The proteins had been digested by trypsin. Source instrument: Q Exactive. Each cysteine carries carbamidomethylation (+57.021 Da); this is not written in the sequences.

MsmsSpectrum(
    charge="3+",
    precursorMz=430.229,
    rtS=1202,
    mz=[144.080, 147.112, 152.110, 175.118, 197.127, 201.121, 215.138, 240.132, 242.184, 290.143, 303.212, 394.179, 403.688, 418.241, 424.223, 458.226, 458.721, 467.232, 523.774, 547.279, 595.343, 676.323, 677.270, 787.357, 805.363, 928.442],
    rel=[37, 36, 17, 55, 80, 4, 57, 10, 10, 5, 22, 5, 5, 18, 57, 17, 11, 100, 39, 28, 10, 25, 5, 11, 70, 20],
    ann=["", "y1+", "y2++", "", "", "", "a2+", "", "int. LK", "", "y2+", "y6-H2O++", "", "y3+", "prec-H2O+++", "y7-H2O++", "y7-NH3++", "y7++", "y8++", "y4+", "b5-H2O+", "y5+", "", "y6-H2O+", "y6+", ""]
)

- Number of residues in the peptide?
  It has 10 residues.

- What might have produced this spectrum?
  EILKEQ[Deamidated]EN[Deamidated]RK - 99%

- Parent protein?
  Parkinson disease protein 7 (PARK7, Q99497), residues 90 to 99.

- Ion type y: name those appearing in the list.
  y1, y2, y3, y4, y5, y6, y7 and y8.